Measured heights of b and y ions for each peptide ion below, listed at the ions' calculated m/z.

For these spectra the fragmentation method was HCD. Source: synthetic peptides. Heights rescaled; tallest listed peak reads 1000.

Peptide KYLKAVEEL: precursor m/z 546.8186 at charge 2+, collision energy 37
    m/z=132.102, I=1000 y1
    m/z=261.145, I=93 y2
    m/z=292.166, I=163 b2
    m/z=390.187, I=47 y3
    m/z=405.250, I=512 b3
    m/z=481.271, I=23 b8(2+)
    m/z=489.255, I=23 y4
    m/z=533.345, I=186 b4
    m/z=560.293, I=47 y5
    m/z=604.382, I=163 b5
    m/z=688.388, I=256 y6
    m/z=703.450, I=140 b6
    m/z=801.472, I=163 y7
    m/z=832.493, I=163 b7
    m/z=961.535, I=116 b8
    m/z=964.535, I=70 y8

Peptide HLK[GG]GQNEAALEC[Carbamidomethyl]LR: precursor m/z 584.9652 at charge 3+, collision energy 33
    m/z=175.119, I=210 y1
    m/z=251.150, I=170 b2
    m/z=288.203, I=50 y2
    m/z=345.684, I=60 y5(2+)
    m/z=396.709, I=50 b6(2+)
    m/z=448.234, I=210 y3
    m/z=461.230, I=160 b7(2+)
    m/z=493.288, I=70 b3
    m/z=496.749, I=60 b8(2+)
    m/z=538.264, I=40 y9(2+)
    m/z=577.276, I=630 y4
    m/z=678.368, I=180 b5
    m/z=690.360, I=740 y5
    m/z=761.397, I=1000 y6
    m/z=792.411, I=130 b6
    m/z=832.435, I=670 y7
    m/z=921.454, I=80 b7
    m/z=961.477, I=130 y8
    m/z=992.491, I=60 b8
    m/z=1063.528, I=50 b9

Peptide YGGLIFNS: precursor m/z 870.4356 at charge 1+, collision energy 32
    m/z=220.093, I=160 y2
    m/z=221.092, I=90 b2
    m/z=278.114, I=1000 b3
    m/z=367.161, I=110 y3
    m/z=391.198, I=1000 b4
    m/z=480.245, I=30 y4
    m/z=504.282, I=180 b5
    m/z=651.350, I=50 b6

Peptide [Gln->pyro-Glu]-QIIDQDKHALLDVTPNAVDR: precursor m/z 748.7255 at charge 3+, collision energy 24
    m/z=175.119, I=80 y1
    m/z=225.123, I=20 b2
    m/z=336.177, I=240 y6(2+)
    m/z=338.207, I=70 b3
    m/z=386.701, I=130 y7(2+)
    m/z=389.214, I=20 y3
    m/z=453.234, I=50 b4
    m/z=460.251, I=30 y4
    m/z=481.241, I=150 b8(2+)
    m/z=516.759, I=350 b9(2+)
    m/z=550.291, I=20 y10(2+)
    m/z=573.301, I=400 b10(2+)
    m/z=574.294, I=50 y5
    m/z=581.293, I=20 b5
    m/z=606.833, I=20 y11(2+)
    m/z=629.843, I=350 b11(2+)
    m/z=671.347, I=1000 y6
    m/z=687.357, I=840 b12(2+)
    m/z=696.320, I=20 b6
    m/z=736.891, I=480 b13(2+)
    m/z=772.395, I=550 y7
    m/z=774.928, I=70 y14(2+)
    m/z=787.415, I=480 b14(2+)
    m/z=832.442, I=50 y15(2+)
    m/z=835.941, I=20 b15(2+)
    m/z=871.463, I=250 y8
    m/z=896.471, I=50 y16(2+)
    m/z=953.984, I=70 y17(2+)
    m/z=986.490, I=380 y9
    m/z=1010.527, I=50 y18(2+)
    m/z=1032.511, I=40 b9
    m/z=1035.529, I=30 b19(2+)
    m/z=1099.574, I=210 y10
    m/z=1145.595, I=40 b10
    m/z=1212.658, I=60 y11
    m/z=1373.706, I=30 b12
    m/z=1472.774, I=30 b13
    m/z=1573.822, I=20 b14

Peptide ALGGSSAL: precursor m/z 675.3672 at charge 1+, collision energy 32
    m/z=132.102, I=219 y1
    m/z=185.128, I=918 b2
    m/z=203.139, I=671 y2
    m/z=242.150, I=288 b3
    m/z=290.171, I=356 y3
    m/z=299.171, I=671 b4
    m/z=377.203, I=219 y4
    m/z=386.203, I=616 b5
    m/z=434.225, I=123 y5
    m/z=473.235, I=1000 b6
    m/z=491.246, I=507 y6
    m/z=544.273, I=575 b7
    m/z=604.330, I=205 y7

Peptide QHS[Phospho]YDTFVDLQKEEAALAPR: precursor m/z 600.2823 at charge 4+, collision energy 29
    m/z=175.119, I=60 y1
    m/z=228.650, I=40 y4(2+)
    m/z=266.125, I=40 b2
    m/z=272.172, I=210 y2
    m/z=343.209, I=510 y3
    m/z=406.634, I=50 b6(2+)
    m/z=456.293, I=430 y4
    m/z=492.777, I=120 y9(2+)
    m/z=527.330, I=290 y5
    m/z=556.807, I=100 y10(2+)
    m/z=598.367, I=110 y6
    m/z=613.349, I=180 y11(2+)
    m/z=670.862, I=1000 y12(2+)
    m/z=720.396, I=510 y13(2+)
    m/z=727.410, I=110 y7
    m/z=793.930, I=120 y14(2+)
    m/z=812.261, I=70 b6
    m/z=844.454, I=50 y15(2+)
    m/z=856.452, I=180 y8
    m/z=900.877, I=60 b14(2+)
    m/z=959.329, I=160 b7
    m/z=984.547, I=170 y9